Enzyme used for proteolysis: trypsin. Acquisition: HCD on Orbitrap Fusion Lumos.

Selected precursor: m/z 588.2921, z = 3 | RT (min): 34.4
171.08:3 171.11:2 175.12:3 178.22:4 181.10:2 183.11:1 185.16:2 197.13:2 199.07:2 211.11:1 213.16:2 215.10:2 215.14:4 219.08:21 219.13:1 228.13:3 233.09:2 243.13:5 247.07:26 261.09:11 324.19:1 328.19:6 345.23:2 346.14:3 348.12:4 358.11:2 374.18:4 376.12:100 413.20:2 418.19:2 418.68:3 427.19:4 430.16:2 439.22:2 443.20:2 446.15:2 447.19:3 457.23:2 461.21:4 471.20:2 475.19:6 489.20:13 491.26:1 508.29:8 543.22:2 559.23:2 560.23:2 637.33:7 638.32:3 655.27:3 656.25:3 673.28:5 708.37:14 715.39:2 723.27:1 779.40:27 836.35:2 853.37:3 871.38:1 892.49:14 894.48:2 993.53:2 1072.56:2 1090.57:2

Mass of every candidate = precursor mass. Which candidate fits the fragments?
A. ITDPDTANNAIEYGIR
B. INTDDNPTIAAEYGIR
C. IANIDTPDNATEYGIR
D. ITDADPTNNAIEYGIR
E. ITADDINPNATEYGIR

(B)

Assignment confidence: 0.99
Matched peaks: 175.12 -> y1, 345.23 -> y3, 508.29 -> y4, 637.33 -> y5, 708.37 -> y6, 779.40 -> y7, 892.49 -> y8, 993.53 -> y9, 1090.57 -> y10, 228.13 -> b2, 559.23 -> b5, 673.28 -> b6, 871.38 -> b8, 491.26 -> y4-NH3, 1072.56 -> y10-H2O, 211.11 -> b2-NH3, 427.19 -> b4-NH3, 655.27 -> b6-H2O, 656.25 -> b6-NH3, 853.37 -> b8-H2O, 446.15 -> internal NTDD